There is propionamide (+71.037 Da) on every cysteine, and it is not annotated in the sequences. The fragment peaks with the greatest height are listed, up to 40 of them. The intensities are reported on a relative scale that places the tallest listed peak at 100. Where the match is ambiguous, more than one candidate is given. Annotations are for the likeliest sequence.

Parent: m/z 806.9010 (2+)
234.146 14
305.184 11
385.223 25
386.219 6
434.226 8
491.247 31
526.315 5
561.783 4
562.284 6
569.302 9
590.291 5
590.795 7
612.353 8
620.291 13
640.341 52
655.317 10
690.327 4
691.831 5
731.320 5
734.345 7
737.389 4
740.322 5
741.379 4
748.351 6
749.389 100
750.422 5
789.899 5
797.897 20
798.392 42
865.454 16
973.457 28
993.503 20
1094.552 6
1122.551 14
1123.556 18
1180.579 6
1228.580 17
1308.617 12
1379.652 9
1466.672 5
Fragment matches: y2 +SK at 234.146, y3 +A at 305.184, y4 +E at 434.226, y5 +G at 491.247, y6 +E at 620.291, y7 +Q at 748.351, y9 +PQ at 973.457, y12 +PSA at 1228.580, y14(2+) +LR at 749.389, b3 +DLR at 385.223, b5 +PS at 569.302, b6 +A at 640.341, b7 +P at 737.389, b8 +Q at 865.454, b9 +Q at 993.503, b10 +E at 1122.551, b10(2+) at 561.783, b11(2+) +G at 590.291, b12 +E at 1308.617, b13 +A at 1379.652, b13(2+) at 690.327, b14 +S at 1466.672, y7-NH3 at 731.320, a10 at 1094.552, p-H2O(2+) at 797.897, p-NH3(2+) at 798.392, b10(2+) isotope at 562.284, b11(2+) isotope at 590.795, b10 isotope at 1123.556
Candidate peptides: {"DLRPSAPQQEGEASK": "99%"}
Mods: none; Molecular formula: C66H109N21O26; Calculated mass: 1611.7853 Da; Error: +1.4 ppm; Cleavages seen: 12 of 14; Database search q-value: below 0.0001; Specificity: one end was not made by the enzyme; Order not shown by the fragments: L2-R3, P4-S5

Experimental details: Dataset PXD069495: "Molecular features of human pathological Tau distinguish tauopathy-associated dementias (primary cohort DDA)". The origin of the sample is Homo sapiens. Proteins were subjected to digestion with trypsin. Tandem mass spectra were obtained on timsTOF Pro.